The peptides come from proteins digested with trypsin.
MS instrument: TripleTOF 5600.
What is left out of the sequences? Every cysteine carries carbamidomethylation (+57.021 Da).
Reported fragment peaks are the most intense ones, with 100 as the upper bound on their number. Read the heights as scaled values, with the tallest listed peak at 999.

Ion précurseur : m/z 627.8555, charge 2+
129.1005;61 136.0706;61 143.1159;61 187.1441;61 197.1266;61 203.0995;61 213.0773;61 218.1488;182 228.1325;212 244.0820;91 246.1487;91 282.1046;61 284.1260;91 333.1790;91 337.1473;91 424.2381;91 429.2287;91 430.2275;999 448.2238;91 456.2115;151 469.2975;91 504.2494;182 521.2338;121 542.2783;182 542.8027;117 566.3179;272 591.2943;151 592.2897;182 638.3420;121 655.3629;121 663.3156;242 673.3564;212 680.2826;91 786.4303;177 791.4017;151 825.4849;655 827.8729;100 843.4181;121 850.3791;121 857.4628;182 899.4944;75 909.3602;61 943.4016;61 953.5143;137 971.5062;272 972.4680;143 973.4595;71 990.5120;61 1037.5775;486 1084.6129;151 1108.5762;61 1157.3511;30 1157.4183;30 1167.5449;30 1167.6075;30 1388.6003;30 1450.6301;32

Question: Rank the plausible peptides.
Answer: GIINAIKDPDAK
P(correct): 0.99

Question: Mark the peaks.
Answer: 129.1005 = y1-H2O, 143.1159 = a2, 218.1488 = y2, 228.1325 = internal IN, 284.1260 = internal PDA, 333.1790 = y3, 430.2275 = y4, 456.2115 = internal KDPD, 542.8027 = y10++, 673.3564 = y6, 786.4303 = y7, 825.4849 = b8, 857.4628 = y8, 953.5143 = y9-H2O, 971.5062 = y9, 1037.5775 = b10, 1084.6129 = y10

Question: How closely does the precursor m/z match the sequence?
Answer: Calc. m/z 627.8563, error -1.2 ppm.

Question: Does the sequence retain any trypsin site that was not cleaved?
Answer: Missed sites: 1, after K7.

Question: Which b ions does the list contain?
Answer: b8 and b10.

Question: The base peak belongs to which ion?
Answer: m/z 430.2275 is identified as y4, representing the last 4 residues (PDAK), charge 1+.